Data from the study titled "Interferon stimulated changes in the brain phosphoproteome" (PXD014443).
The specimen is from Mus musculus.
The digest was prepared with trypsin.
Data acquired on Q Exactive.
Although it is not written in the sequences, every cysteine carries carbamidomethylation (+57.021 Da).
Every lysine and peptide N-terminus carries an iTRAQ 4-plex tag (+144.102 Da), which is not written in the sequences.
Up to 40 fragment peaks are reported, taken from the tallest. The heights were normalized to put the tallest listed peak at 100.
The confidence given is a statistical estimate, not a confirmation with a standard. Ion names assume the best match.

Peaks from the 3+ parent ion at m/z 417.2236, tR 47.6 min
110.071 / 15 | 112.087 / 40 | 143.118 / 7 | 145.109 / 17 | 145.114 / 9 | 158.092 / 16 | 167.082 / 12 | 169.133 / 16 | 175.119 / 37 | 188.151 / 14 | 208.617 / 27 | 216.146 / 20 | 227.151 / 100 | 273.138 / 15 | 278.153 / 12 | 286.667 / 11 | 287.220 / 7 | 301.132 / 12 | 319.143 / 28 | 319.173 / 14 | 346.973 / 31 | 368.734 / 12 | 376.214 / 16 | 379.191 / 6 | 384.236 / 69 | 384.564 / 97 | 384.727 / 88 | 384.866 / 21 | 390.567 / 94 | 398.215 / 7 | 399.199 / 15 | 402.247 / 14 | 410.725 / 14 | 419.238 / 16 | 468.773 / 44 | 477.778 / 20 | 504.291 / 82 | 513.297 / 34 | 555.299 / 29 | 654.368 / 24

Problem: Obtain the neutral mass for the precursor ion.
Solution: 1248.649 Da = 3 × (m/z − 1.00728).

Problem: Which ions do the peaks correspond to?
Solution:
175.119: y1
319.173: y3
208.617: y4(2+)
286.667: y5(2+)
384.727: y7(2+)
216.146: b1
158.092: y1-NH3
398.215: y4-H2O
399.199: y4-NH3
555.299: y5-NH3
278.153: y5-NH3(2+)
654.368: y6-NH3
376.214: y7-NH3(2+)
419.238: y8-H3PO4(2+)
468.773: y9-H3PO4(2+)
384.236: b3-H3PO4
368.734: b6-H3PO4(2+)
188.151: a1
287.220: a2
384.564: precursor-H3PO4(3+)
112.087: imm(R-NH3)
145.109: whole tag

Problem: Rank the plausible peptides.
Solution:
#1 AVS(ph)PVRPSGR: very strong, 99%

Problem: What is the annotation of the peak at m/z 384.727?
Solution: m/z 384.727 = y7(2+); the last 7 residues (PVRPSGR), charge 2+.

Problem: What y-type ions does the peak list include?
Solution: y1, y3, y4, y5 and y7.

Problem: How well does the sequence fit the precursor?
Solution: By calculation the m/z is 417.2227, which means an error of +2.2 ppm.